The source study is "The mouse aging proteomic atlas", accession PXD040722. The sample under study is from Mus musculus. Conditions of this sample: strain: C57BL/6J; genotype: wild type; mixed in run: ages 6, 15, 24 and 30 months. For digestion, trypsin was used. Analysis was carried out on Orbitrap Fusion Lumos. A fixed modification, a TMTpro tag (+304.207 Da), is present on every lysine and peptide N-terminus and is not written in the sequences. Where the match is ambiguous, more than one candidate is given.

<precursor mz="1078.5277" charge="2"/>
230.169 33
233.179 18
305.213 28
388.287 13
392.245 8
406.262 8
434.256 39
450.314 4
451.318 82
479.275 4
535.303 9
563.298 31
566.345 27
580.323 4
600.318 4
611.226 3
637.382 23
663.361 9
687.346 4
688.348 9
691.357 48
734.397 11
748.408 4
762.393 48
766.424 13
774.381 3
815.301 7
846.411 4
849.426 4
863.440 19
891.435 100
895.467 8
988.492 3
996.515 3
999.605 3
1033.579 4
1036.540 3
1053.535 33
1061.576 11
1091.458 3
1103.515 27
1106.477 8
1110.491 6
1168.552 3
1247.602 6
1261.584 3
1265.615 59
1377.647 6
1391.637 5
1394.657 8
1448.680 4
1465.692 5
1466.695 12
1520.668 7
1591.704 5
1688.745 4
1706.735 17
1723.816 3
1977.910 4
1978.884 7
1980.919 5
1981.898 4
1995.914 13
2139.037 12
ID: EEQAEPDGTEEADK [secure]
PTMs: only the fixed ones | Molecular formula: C77[13C]14H144N18[15N]4O37 | Monoisotopic mass: 2155.0414 Da | Precursor mass error: -0.2 ppm | Bond coverage: 13 of 13 | From protein: Myosin-7 (Myh7, Q91Z83) | Protein positions: 370-383 | Protein's organism: Mus musculus | Stretches of unproven order: none
Peak identities: b5 (891.435), y1 (451.318), y9 (1265.615), b3 (691.357), b4 (762.393), b1 (434.256), y7 (1053.535), b2 (563.298), cleaved tag (305.213), y2 (566.345), b7 (1103.515), y3 (637.382), a5 (863.440), y4 (766.424), a4 (734.397), a3 (663.361), a2 (535.303), a1 (406.262), y5 (895.467), y10 (1394.657), y9-H2O (1247.602), y11 (1465.692), y4-H2O (748.408), b9 (1261.584), b6 (988.492), y8 (1168.552), y6 (996.515)